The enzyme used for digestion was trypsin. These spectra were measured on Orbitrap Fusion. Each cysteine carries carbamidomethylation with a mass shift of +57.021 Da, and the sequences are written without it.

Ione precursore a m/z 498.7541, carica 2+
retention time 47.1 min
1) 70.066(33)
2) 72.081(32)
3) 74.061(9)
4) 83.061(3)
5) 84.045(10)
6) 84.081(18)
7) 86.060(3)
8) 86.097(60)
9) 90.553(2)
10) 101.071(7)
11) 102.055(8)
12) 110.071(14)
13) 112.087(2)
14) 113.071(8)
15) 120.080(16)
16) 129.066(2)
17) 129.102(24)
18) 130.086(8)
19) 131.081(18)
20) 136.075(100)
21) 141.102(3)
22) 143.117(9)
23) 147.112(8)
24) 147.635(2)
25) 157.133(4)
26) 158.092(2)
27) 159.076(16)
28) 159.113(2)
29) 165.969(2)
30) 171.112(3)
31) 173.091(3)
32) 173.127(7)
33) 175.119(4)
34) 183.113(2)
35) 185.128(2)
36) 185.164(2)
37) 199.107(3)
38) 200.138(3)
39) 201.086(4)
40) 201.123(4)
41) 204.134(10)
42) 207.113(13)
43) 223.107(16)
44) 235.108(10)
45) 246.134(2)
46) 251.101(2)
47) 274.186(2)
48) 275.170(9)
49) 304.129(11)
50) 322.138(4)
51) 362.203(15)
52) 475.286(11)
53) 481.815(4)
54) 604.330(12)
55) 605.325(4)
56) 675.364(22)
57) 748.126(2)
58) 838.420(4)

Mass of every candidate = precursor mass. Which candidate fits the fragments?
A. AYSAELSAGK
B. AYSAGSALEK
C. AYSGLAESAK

A, namely AYSAELSAGK. The b and y ions that match come to 9 for A, 5 for B and 4 for C.

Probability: 99%
Peak identities: immonium E-H2O at 84.045 | immonium K-NH3 at 84.081 | immonium L/I at 86.097 | internal AG-CO at 101.071 | immonium E at 102.055 | internal AG at 129.066 | y1-H2O at 129.102 | y1-NH3 at 130.086 | internal SA-CO at 131.081 | immonium Y at 136.075 | y1 at 147.112 | internal SA at 159.076 | internal AE-CO at 173.091 | internal LS-CO at 173.127 | internal LS-H2O at 183.113 | internal AE at 201.086 | internal LS at 201.123 | y2 at 204.134 | a2 at 207.113 | internal YS-CO at 223.107 | b2 at 235.108 | internal YS at 251.101 | y3 at 275.170 | b3-H2O at 304.129 | b3 at 322.138 | y4 at 362.203 | y5 at 475.286 | y6 at 604.330 | y7 at 675.364